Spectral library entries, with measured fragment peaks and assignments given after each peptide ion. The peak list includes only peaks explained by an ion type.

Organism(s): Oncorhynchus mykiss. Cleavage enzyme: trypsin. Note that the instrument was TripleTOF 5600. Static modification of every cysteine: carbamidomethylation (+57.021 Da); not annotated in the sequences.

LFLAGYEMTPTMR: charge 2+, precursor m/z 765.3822
* 1416.64;6 "y12"
* 1269.58;35 "y11"
* 1156.51;100 "y10"
* 1085.48;74 "y9"
* 1028.45;35 "y8"
* 865.39;16 "y7"
* 776.39;12 "b7-18"
* 736.33;35 "y6"
* 605.31;13 "y5"
* 534.24;9 "y9-18^2"
* 504.26;32 "y4"
* 390.18;15 "y3-17"
* 389.22;13 "internal FLAG"
* 374.24;19 "b3"
* 350.13;9 "internal GYE"
* 261.16;83 "b2"
* 242.15;6 "internal LAG"
* 233.16;35 "a2"
Reliability: almost certain, 99%

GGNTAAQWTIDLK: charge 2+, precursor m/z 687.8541
* 1374.70;46 "precursor"
* 1228.59;7 "b12"
* 1200.60;5 "a12"
* 1146.62;17 "y10"
* 1045.56;55 "y9"
* 1027.55;8 "y9-18"
* 974.53;100 "y8"
* 903.49;29 "y7"
* 886.47;7 "y7-17"
* 775.44;48 "y6"
* 678.84;10 "precursor-18^2"
* 589.37;20 "y5"
* 516.24;18 "internal WTID"
* 488.30;13 "y4"
* 455.19;13 "b6-17"
* 454.21;12 "b6-18"
* 386.18;8 "internal AQW"
* 384.15;11 "b5-17"
* 383.17;21 "b5-18"
* 375.22;41 "y3"
* 312.13;13 "b4-18"
* 260.20;22 "y2"
Reliability: almost certain, 99%